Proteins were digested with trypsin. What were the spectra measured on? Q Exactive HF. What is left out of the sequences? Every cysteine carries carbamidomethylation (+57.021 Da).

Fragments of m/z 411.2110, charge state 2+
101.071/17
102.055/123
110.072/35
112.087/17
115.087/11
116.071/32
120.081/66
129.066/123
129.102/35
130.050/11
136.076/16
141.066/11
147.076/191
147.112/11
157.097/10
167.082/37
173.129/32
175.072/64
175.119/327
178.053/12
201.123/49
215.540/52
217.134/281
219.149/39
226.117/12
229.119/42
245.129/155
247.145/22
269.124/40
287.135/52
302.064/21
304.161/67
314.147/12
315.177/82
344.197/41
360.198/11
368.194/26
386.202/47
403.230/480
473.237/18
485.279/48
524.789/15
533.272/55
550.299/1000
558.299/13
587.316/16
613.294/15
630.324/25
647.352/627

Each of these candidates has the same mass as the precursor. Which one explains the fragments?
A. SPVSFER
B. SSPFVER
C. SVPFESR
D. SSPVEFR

Final answer: B, SSPFVER. How many b and y ions does each candidate match? 2 for A, 6 for B, 1 for C and 4 for D.

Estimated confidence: very strong
Labelled peaks: 102.06: immonium E | 112.09: immonium R-NH3 | 120.08: immonium F | 147.08: a2 | 175.07: b2 | 175.12: y1 | 201.12: int(VE-CO) | 217.13: int(PF-CO) | 219.15: int(FV-CO) | 229.12: int(VE) | 245.13: int(PF) | 247.15: int(FV) | 287.14: y2-NH3 | 304.16: y2 | 315.18: y5-H2O^2+ | 344.20: int(PFV) | 386.20: y3-NH3 | 403.23: y3 | 473.24: int(PFVE) | 533.27: y4-NH3 | 550.30: y4 | 630.32: y5-NH3 | 647.35: y5